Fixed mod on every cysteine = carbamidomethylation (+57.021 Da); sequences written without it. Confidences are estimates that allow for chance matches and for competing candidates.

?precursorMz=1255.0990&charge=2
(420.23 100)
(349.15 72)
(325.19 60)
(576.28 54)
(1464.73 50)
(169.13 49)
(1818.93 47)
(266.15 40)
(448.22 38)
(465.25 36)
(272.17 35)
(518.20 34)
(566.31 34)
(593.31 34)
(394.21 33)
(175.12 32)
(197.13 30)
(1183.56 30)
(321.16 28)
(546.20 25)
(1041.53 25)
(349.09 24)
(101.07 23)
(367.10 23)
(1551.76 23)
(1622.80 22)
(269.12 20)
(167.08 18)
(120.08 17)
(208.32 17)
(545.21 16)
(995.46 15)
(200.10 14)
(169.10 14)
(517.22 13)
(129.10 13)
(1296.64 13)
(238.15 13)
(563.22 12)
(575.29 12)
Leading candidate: QAS[Phospho]PVQPVASPALSTGSGNNPFFR (confidence 0.99)
Modified residues: phosphorylation on S3 | Chemical formula: C107H166N31O37P | Monoisotopic mass: 2508.1799 Da | Mass error: +1.4 ppm | Matched intensity: 55% | Backbone bonds with an ion: 12 of 23 | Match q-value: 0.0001 | Protein: EF hand domain-containing protein (NCU09469, Q7SC12) | Protein's organism: Neurospora crassa | Observed mass: 2508.183 Da
Annotated peaks:
(420.23 100) [none]
(349.15 72) [none]
(325.19 60) [int. PVQ]
(576.28 54) [none]
(1464.73 50) [y14]
(169.13 49) [int. PV-CO]
(1818.93 47) [y18]
(266.15 40) [none]
(448.22 38) [none]
(465.25 36) [b5-H3PO4]
(272.17 35) [none]
(518.20 34) [none]
(566.31 34) [y4]
(593.31 34) [b6-H3PO4]
(394.21 33) [none]
(175.12 32) [y1]
(197.13 30) [int. PV]
(1183.56 30) [y11]
(321.16 28) [none]
(546.20 25) [b5-NH3]
(1041.53 25) [none]
(349.09 24) [b3-H2O]
(101.07 23) [a1]
(367.10 23) [b3]
(1551.76 23) [y15]
(1622.80 22) [y16]
(269.12 20) [b3-H3PO4]
(167.08 18) [none]
(120.08 17) [Imm-F]
(208.32 17) [none]
(545.21 16) [b5-H2O]
(995.46 15) [y9]
(200.10 14) [b2]
(169.10 14) [int. PA]
(517.22 13) [none]
(129.10 13) [none]
(1296.64 13) [y12]
(238.15 13) [none]
(563.22 12) [b5]
(575.29 12) [none]

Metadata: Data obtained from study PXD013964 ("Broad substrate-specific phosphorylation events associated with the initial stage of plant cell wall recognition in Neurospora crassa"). The biological source of the sample is Neurospora crassa. Digestion: trypsin. Spectrometer: Q Exactive.